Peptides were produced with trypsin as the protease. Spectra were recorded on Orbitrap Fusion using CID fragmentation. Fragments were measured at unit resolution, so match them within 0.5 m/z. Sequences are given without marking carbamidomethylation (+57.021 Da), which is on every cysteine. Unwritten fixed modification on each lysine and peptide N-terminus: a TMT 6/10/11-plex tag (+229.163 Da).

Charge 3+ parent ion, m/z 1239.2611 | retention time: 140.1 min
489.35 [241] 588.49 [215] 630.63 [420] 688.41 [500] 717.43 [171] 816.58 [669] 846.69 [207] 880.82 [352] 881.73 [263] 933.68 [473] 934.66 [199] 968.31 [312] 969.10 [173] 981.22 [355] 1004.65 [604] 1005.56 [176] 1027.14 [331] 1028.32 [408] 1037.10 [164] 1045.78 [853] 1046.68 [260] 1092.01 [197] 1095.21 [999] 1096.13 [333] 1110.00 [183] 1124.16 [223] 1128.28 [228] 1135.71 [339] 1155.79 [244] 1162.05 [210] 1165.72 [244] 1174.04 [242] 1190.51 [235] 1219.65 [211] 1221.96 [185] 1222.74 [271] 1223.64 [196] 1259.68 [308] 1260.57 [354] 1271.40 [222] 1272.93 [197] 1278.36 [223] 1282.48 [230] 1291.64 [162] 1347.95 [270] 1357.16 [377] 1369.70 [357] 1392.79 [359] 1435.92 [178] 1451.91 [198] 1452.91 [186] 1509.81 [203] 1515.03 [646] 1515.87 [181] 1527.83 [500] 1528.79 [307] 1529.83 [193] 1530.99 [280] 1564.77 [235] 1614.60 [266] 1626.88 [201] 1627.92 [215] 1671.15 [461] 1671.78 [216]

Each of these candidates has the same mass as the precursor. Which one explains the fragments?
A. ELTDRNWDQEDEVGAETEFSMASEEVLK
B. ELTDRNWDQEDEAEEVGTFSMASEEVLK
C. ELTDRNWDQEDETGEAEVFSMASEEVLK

Final answer: B, ELTDRNWDQEDEAEEVGTFSMASEEVLK.

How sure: confident, 99%
Explained peaks:
m/z 489.35: y2
m/z 588.49: y3
m/z 717.43: y4
m/z 846.69: y5
m/z 933.68: y6
m/z 1004.65: y7
m/z 1135.71: y8
m/z 1222.74: y9
m/z 1369.70: y10
m/z 1527.83: y12
m/z 1626.88: y13
m/z 1515.03: y24++
m/z 688.41: b4
m/z 1259.68: b8
m/z 630.63: b8++
m/z 816.58: b11++
m/z 880.82: b12++
m/z 981.22: b14++
m/z 1045.78: b15++
m/z 1095.21: b16++
m/z 1174.04: b18++
m/z 1435.92: b23++
m/z 1564.77: b25++
m/z 1671.15: b27++
m/z 1509.81: y12-H2O
m/z 934.66: y6 isotope
m/z 1005.56: y7 isotope
m/z 1223.64: y9 isotope
m/z 1528.79: y12 isotope
m/z 1627.92: y13 isotope